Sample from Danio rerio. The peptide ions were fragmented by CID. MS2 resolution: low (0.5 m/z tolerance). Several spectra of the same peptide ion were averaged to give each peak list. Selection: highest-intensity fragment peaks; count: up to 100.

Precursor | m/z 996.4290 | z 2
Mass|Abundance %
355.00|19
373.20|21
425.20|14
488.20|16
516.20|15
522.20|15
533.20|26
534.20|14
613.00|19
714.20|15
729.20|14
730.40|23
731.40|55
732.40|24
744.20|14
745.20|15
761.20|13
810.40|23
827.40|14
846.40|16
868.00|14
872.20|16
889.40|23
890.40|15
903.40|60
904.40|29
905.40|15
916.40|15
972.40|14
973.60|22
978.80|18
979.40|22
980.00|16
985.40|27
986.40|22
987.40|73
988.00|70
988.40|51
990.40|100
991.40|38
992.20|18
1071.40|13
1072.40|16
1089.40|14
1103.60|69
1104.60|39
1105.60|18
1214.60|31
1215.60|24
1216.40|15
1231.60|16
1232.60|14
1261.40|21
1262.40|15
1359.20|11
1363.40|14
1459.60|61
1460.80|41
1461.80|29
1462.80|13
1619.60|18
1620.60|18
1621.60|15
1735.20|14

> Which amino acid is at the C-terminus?
Lysine [K].

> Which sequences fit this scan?
* C(+57.02)PDC(+57.02)PMQLSGDNEEVLK: very strong

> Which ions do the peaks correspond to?
b3-H2O: 355.00
b3: 373.20
y4: 488.20
b4: 533.20
y13++: 730.40
y6: 731.40
y6 isotope: 732.40
b6: 761.20
y14++: 810.40
y7: 846.40
y15++: 868.00
b7-NH3: 872.20
b7: 889.40
b7 isotope: 890.40
y8: 903.40
y8 isotope: 904.40
y16++: 916.40
y9-H2O: 972.40
b8-NH3: 985.40
precursor-H2O++: 987.40
y9: 990.40
y9 isotope: 991.40
b9-H2O: 1071.40
b9-NH3: 1072.40
b9: 1089.40
y10: 1103.60
y10 isotope: 1104.60
y11-NH3: 1214.60
y11-NH3 isotope: 1215.60
y11: 1231.60
y11 isotope: 1232.60
b11: 1261.40
b11 isotope: 1262.40
y13: 1459.60
y14: 1619.60
y14 isotope: 1620.60

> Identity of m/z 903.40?
The peak at m/z 903.40 comes from y8, that is, the last 8 residues (GDNEEVLK), charge 1+.

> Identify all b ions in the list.
b3, b4, b6, b7, b9 and b11.

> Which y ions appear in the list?
y4, y6, y7, y8, y9, y10, y11, y13, y14, y15 and y16.